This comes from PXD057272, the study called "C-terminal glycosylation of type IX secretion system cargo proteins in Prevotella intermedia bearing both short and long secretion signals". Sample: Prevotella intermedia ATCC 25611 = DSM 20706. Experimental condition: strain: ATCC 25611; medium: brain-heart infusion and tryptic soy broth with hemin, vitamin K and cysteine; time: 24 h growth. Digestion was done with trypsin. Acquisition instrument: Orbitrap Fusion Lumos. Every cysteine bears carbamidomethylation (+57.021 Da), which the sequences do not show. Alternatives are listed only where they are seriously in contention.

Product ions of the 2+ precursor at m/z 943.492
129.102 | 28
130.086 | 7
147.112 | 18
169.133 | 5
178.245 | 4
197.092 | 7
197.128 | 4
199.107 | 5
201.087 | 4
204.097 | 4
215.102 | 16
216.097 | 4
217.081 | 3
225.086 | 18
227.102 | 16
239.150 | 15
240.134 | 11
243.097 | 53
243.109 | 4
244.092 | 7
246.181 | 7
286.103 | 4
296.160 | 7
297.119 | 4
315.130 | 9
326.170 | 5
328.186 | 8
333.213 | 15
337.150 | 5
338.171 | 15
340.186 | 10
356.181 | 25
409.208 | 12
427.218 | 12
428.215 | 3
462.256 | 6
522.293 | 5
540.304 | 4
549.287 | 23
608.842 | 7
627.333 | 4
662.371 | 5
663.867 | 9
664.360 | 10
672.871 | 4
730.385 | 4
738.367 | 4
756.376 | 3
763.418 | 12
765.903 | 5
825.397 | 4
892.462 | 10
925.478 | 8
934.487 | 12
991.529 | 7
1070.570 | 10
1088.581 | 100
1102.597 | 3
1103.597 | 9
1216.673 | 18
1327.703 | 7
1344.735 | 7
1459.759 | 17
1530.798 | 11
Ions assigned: 147.112 y1; 246.181 y2; 333.213 y3; 462.256 y4; 549.287 y5; 662.371 y6; 763.418 y7; 892.462 y8; 991.529 y9; 1088.581 y10; 1216.673 y11; 608.842 y11²⁺; 1344.735 y12; 672.871 y12²⁺; 244.092 b2; 428.215 b4; 129.102 y1-H2O; 130.086 y1-NH3; 1070.570 y10-H2O; 1327.703 y12-NH3; 663.867 y12-H2O²⁺; 664.360 y12-NH3²⁺; 216.097 a2; 934.487 prec-H2O²⁺; 169.133 int. PV-CO; 197.128 int. PV; 217.081 int. SE; 243.109 int. NQ; 326.170 int. PVE; 427.218 int. PVET; 540.304 int. PVETI; 627.333 int. PVETIS
Possible sequences: {"(carb)-EALANQKPVETISESVK": "80%", "(carb)-EAALNQKPVETISESVK": "5%"}
These differ by one swap of neighbours.